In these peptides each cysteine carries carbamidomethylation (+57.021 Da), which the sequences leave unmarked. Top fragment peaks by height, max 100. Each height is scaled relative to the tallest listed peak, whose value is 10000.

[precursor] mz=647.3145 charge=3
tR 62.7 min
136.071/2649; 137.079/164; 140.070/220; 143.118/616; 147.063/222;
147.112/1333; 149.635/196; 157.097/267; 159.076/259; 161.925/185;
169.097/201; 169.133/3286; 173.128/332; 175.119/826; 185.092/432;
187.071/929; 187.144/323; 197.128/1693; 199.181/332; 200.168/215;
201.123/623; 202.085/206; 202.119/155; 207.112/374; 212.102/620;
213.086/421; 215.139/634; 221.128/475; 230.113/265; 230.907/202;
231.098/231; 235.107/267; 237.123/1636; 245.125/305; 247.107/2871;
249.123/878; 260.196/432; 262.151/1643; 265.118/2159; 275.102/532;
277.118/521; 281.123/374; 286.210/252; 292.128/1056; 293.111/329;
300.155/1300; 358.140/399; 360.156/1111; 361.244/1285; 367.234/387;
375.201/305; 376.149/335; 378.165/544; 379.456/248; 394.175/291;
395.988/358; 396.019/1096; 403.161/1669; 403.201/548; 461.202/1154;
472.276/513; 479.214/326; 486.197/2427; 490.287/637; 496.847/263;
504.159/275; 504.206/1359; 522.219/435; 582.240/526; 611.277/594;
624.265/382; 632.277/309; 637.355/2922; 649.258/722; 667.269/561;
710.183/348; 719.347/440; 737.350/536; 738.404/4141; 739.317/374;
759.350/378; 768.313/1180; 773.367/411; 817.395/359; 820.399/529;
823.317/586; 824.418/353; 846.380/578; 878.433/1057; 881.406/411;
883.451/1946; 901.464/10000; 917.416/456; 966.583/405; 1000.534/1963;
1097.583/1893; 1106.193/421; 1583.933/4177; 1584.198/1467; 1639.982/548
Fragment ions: y1 = 147.112; y2 = 260.196; y3 = 361.244; y4 = 490.287; y5 = 637.355; y6 = 738.404; y7 = 901.464; y8 = 1000.534; y9 = 1097.583; y14^2 = 824.418; b2 = 293.111; b4 = 522.219; y4-H2O = 472.276; y7-H2O = 883.451; b2-H2O = 275.102; b3-H2O = 403.161; b4-H2O = 504.206; b5-H2O = 667.269; a2 = 265.118; int. TFE-H2O = 360.156; int. TFE = 378.165; int. TFET = 479.214; int. PVYTFE = 737.350
Rank 1: EYQTYASPVYTFETIK
Posterior probability: 99%
Modified residues: none; Elemental formula: C91H130N18O29; Precursor mass error: -1.8 ppm; Explained intensity: 41%; Neutral mass: 1938.922 Da; Order taken from the database: E1-Y2, Q3-T4, Y5-S7
Likely also present: DALLLWCQM[+15.9949]K, 2+, precursor 647.32. Ions: b2 = 187.071; b3 = 300.155; y4 = 582.240; y5 = 768.313; y6 = 881.406

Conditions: The sample originates from Schistosoma mansoni. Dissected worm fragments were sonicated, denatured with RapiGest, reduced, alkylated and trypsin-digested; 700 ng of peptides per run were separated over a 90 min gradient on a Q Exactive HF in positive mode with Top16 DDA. Sample details: material: esophageal fragment of adult worm; time: adult, 45 days after mouse infection. The enzyme used for digestion was trypsin. Instrument used: Q Exactive HF.